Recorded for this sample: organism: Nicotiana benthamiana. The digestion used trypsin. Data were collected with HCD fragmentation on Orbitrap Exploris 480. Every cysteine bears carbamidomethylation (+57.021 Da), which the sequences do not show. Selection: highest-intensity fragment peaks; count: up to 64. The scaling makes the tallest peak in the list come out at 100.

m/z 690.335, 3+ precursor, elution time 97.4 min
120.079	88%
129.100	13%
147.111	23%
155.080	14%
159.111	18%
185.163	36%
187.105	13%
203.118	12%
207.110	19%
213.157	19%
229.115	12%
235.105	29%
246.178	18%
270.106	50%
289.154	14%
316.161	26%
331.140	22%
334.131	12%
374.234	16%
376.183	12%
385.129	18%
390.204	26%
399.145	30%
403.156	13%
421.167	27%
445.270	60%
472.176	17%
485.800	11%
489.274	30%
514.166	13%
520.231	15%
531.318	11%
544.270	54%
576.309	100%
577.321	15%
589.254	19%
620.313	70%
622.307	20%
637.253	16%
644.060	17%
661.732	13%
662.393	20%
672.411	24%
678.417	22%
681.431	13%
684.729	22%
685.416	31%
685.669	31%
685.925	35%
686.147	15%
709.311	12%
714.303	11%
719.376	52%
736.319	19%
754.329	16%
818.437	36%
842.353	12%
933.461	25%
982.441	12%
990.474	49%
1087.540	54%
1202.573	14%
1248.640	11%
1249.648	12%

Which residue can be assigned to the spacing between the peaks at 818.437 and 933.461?
Subtraction gives 115.024, which matches the residue mass of aspartate (D) (115.027).

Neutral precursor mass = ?
Result 2067.983 Da; calc: (m/z − 1.00728) × 3.

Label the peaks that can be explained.
y1 +K 147.111 | y2 +V 246.178 | y3 +Q 374.234 | y4 +A 445.270 | y5 +M 576.309 | y7 +EI 818.437 | y8 +D 933.461 | y9 +G 990.474 | y10 +P 1087.540 | y10^2+ 544.270 | y11 +D 1202.573 | b2 +VS 187.105 | b5 +FAD 520.231 | b7 +SF 754.329 | b9 +ID 982.441 | y1-H2O 129.100 | b3-H2O 316.161 | b6-H2O 589.254 | b7-H2O 736.319 | a2 159.111 | int. PG 155.080 | int. SF-CO 207.110 | int. ID 229.115 | int. SF 235.105 | int. DPG 270.106 | int. MAQ 331.140 | int. FID 376.183 | int. DPGD 385.129 | int. PGDE 399.145 | int. SFAD 421.167 | imm(F) 120.079

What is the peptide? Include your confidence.
VSFADSFIDPGDEIMAQVK (confidence 99%)

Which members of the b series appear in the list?
b2, b5, b7 and b9.

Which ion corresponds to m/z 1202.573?
m/z 1202.573 is identified as y11, representing the last 11 residues (DPGDEIMAQVK), charge 1+.

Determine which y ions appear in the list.
y1, y2, y3, y4, y5, y7, y8, y9, y10 and y11.

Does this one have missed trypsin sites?
Missed sites: 0.